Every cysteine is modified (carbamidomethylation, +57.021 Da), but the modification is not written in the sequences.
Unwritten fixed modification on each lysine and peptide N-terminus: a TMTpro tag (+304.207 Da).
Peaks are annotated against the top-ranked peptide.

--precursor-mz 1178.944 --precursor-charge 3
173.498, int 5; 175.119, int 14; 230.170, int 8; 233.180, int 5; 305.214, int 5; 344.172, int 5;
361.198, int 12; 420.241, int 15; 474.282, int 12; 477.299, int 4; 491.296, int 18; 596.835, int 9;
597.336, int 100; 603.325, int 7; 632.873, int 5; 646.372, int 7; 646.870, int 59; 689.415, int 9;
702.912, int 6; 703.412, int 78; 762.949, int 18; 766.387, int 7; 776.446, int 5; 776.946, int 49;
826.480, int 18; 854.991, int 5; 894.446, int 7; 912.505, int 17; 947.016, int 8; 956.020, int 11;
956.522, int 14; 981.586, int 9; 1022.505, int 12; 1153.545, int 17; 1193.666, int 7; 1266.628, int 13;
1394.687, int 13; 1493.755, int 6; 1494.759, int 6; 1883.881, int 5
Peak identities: 175.12 y1; 305.21 whole tag; 344.17 y2-NH3; 361.20 y2; 420.24 b1; 474.28 y3; 491.30 b3++; 597.34 b5++; 603.33 y4; 646.87 b6++; 703.41 b7++; 766.39 y5; 776.95 b8++; 826.48 b9++; 854.99 b10++; 894.45 y6; 912.51 b11++; 947.02 b12-H2O++; 956.02 b12++; 956.52 b12++ isotope; 981.59 b3; 1022.51 y7; 1153.55 y8; 1193.67 b5; 1266.63 y9; 1394.69 y10; 1493.76 y11; 1494.76 y11 isotope; 1883.88 y15
Assignment: DKEPDVLFVGDSMVQLMQQYEIWR [almost certain]
Elemental formula: C147[13C]14H250N34[15N]4O46S2
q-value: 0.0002
Source protein: Platelet-activating factor acetylhydrolase IB subunit alpha2 (Pafah1b2, O35264)
Protein positions: 37-60
Organism: Rattus norvegicus
Order taken from the database: K2-E3, P4-D5

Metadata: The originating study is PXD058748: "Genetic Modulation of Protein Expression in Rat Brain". Organism of origin: Rattus norvegicus. The proteins were cleaved with trypsin. Run on Orbitrap Fusion, fragmented with HCD.